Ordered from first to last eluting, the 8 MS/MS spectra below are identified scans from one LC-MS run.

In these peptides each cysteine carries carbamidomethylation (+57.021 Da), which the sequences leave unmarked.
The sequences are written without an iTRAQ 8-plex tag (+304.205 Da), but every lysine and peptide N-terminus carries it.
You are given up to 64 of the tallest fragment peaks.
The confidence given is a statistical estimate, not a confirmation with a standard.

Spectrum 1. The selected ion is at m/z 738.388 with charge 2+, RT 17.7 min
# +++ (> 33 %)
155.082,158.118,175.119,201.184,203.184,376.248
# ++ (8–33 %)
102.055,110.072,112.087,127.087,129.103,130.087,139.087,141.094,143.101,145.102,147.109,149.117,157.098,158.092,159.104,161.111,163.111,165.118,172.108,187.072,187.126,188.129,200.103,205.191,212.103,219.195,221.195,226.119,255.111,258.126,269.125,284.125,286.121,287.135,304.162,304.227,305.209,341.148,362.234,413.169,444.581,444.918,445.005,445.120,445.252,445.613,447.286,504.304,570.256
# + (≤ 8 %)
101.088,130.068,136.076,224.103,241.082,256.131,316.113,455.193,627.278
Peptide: AAGIGASGPGEER (strong, 90%)
Formula: C54[13C]7H102N19[15N]O22; Cleavages seen: 5 of 12
Marked peaks:
175.119: y1+
304.162: y2+
376.248: b1+
447.286: b2+
504.304: b3+
158.092: y1-NH3+
287.135: y2-NH3+
570.256: y5-NH3+
627.278: y6-NH3+
102.055: immonium E
112.087: immonium R-NH3
305.209: cleaved tag

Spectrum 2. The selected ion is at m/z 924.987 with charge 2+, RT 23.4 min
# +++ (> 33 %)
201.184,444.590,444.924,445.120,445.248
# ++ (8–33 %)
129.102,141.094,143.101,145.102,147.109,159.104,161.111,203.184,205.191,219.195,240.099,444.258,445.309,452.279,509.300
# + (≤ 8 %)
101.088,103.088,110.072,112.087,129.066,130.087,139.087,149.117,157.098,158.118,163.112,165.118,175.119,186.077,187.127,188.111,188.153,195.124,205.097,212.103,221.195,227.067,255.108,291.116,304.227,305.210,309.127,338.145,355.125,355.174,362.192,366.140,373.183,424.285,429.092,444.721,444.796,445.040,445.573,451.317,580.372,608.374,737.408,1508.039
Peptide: FGVEQDRM(ox)DK (strong, 90%)
Formula: C65[13C]14H129N21[15N]2O25S; Cleavages seen: 5 of 9
Marked peaks:
451.317: y1+
452.279: b1+
509.300: b2+
608.374: b3+
737.408: b4+
424.285: a1+
580.372: a3+
112.087: immonium R-NH3
305.210: cleaved tag

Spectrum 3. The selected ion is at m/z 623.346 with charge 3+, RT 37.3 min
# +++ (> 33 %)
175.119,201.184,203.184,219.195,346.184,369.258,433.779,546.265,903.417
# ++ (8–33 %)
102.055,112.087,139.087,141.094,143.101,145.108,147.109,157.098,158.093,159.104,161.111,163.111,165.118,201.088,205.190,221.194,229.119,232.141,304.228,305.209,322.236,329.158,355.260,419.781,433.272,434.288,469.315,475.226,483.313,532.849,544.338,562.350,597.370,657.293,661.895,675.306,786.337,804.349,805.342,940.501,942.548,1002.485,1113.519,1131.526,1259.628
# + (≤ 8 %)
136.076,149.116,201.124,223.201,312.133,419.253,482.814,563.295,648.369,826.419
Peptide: KEVVEEAENGR (very strong, 99%)
Formula: C65[13C]14H134N22[15N]2O27; Cleavages seen: 10 of 10
Marked peaks:
175.119: y1+
232.141: y2+
346.184: y3+
475.226: y4+
546.265: y5+
675.306: y6+
804.349: y7+
903.417: y8+
1002.485: y9+
1131.526: y10+
369.258: b1++
433.779: b2++
483.313: b3++
532.849: b4++
597.370: b5++
661.895: b6++
158.093: y1-NH3+
329.158: y3-NH3+
657.293: y6-H2O+
786.337: y7-H2O+
1113.519: y10-H2O+
201.088: int(EA)
201.124: int(EV-CO)
229.119: int(EV)
102.055: immonium E
112.087: immonium R-NH3
305.209: cleaved tag
434.288: b2++ 13C
805.342: y7+ 13C

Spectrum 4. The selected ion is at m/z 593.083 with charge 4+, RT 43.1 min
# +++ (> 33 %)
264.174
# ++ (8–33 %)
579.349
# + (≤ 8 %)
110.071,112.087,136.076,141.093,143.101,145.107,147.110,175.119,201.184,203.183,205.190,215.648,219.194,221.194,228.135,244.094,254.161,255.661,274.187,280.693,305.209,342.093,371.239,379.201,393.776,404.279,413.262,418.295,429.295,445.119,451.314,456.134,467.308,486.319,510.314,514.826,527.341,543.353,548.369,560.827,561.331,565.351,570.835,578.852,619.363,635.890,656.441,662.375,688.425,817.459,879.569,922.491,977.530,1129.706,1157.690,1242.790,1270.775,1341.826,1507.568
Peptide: VRILANGEIVQDDDPRVR (very strong, 99%)
Formula: C94[13C]7H173N32[15N]O32; Cleavages seen: 13 of 17
Marked peaks:
175.119: y1+
274.187: y2+
215.648: y3++
527.341: y4+
264.174: y4++
379.201: y6++
404.279: b1+
280.693: b2++
393.776: b4++
429.295: b5++
486.319: b6++
514.826: b7++
1157.690: b8+
579.349: b8++
1270.775: b9+
635.890: b9++
413.262: y3-NH3+
510.314: y4-NH3+
255.661: y4-NH3++
543.353: b2-NH3+
656.441: b3-NH3+
570.835: b8-NH3++
1129.706: a8+
1242.790: a9+
228.135: int(VQ)
244.094: int(QD)
254.161: int(PR)
112.087: immonium R-NH3
305.209: cleaved tag

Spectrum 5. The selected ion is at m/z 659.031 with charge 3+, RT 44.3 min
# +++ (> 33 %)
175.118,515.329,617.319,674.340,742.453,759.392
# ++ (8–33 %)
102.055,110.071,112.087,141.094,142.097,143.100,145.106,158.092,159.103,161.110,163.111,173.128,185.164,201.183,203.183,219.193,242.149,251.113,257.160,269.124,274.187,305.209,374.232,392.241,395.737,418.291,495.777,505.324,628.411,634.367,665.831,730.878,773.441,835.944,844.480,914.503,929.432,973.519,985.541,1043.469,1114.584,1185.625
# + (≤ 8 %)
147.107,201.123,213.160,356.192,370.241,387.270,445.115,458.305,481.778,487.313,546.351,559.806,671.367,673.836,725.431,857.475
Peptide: SLERAEAGDNLGALVR (very strong, 99%)
Formula: C76[13C]7H143N26[15N]O28; Cleavages seen: 15 of 15
Marked peaks:
175.118: y1+
274.187: y2+
387.270: y3+
458.305: y4+
515.329: y5+
628.411: y6+
742.453: y7+
857.475: y8+
914.503: y9+
985.541: y10+
1114.584: y11+
1185.625: y12+
671.367: y13++
392.241: b1+
505.324: b2+
634.367: b3+
395.737: b4++
495.777: b6++
559.806: b8++
617.319: b9++
674.340: b10++
730.878: b11++
759.392: b12++
158.092: y1-NH3+
257.160: y2-NH3+
370.241: y3-NH3+
725.431: y7-NH3+
487.313: b2-H2O+
773.441: b4-NH3+
844.480: b5-NH3+
973.519: b6-NH3+
665.831: b10-NH3++
185.164: int(LV-CO)
213.160: int(LV)
242.149: int(LGA)
356.192: int(NLGA)
102.055: immonium E
112.087: immonium R-NH3
305.209: cleaved tag

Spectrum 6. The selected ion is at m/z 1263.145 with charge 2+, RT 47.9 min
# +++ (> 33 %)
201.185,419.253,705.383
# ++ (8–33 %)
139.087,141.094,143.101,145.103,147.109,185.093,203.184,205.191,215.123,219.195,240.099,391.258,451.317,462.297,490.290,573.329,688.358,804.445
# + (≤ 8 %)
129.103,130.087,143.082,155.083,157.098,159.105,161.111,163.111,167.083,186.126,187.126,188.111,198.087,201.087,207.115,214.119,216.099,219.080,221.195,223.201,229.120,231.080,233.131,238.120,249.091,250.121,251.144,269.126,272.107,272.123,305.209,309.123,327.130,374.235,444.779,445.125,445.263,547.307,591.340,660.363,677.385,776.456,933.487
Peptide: NATNVEQSFM(ox)TM(ox)AAEIK (strong, 90%)
Formula: C93[13C]14H177N27[15N]2O36S2; Cleavages seen: 7 of 16
Marked peaks:
451.317: y1+
419.253: b1+
490.290: b2+
591.340: b3+
705.383: b4+
804.445: b5+
933.487: b6+
573.329: b3-H2O+
688.358: b4-NH3+
391.258: a1+
462.297: a2+
677.385: a4+
776.456: a5+
272.123: int(AAE)
305.209: cleaved tag

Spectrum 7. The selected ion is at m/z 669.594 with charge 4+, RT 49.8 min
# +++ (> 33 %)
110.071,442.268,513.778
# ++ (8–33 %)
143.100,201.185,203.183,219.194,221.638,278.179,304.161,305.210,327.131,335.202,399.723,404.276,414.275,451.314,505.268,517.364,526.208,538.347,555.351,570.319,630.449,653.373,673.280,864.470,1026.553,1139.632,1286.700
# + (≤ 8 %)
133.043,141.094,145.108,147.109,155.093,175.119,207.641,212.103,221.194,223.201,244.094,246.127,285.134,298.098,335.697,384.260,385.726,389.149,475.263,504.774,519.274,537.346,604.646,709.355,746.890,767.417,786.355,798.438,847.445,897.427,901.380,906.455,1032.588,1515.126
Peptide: HLNEIDLFHCIDPNDSK (very strong, 99%)
Formula: C103[13C]14H183N31[15N]2O36S; Cleavages seen: 13 of 16
Marked peaks:
451.314: y1+
538.347: y2+
653.373: y3+
767.417: y4+
864.470: y5+
442.268: b1+
221.638: b1++
555.351: b2+
278.179: b2++
335.202: b3++
798.438: b4+
399.723: b4++
1026.553: b6+
513.778: b6++
1139.632: b7+
570.319: b7++
1286.700: b8+
475.263: b9+++
906.455: b12++
604.646: b12+++
847.445: y5-NH3+
537.346: b2-H2O+
504.774: b6-H2O++
505.268: b6-NH3++
414.275: a1+
212.103: int(PN)
244.094: int(NE)
285.134: int(FH)
298.098: int(HC)
327.131: int(DPN)
389.149: int(CID)
526.208: int(HCID)
110.071: immonium H
133.043: immonium C(cam)
305.210: cleaved tag
335.697: b3++ 13C

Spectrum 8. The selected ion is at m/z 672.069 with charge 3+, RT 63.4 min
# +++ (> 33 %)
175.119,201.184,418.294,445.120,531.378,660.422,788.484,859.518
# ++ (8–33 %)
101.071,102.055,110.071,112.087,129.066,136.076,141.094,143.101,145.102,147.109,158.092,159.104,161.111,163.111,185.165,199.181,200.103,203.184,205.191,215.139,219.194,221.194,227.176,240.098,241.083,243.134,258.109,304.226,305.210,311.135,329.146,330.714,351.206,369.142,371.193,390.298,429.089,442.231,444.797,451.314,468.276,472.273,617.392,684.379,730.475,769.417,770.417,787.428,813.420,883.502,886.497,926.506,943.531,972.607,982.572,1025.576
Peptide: LLEQALVIEEQLRR (very strong, 99%)
Formula: C82[13C]7H156N25[15N]O26; Cleavages seen: 9 of 13
Marked peaks:
175.119: y1+
351.206: y5++
943.531: y7+
472.273: y7++
418.294: b1+
531.378: b2+
660.422: b3+
788.484: b4+
859.518: b5+
972.607: b6+
158.092: y1-NH3+
684.379: y5-NH3+
813.420: y6-NH3+
926.506: y7-NH3+
1025.576: y8-NH3+
390.298: a1+
311.135: int(EQA-H2O)
329.146: int(EQA)
371.193: int(LEQ)
442.231: int(LEQA)
101.071: immonium Q
102.055: immonium E
112.087: immonium R-NH3
305.210: cleaved tag

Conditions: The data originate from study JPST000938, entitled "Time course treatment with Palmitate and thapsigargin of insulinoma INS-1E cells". This sample is of Rattus rattus origin. The sample: material: INS-1E insulinoma cells; strain: INS-1E. Digestion of the proteins employed trypsin. Instrument: LTQ Orbitrap Velos (fragmentation by HCD).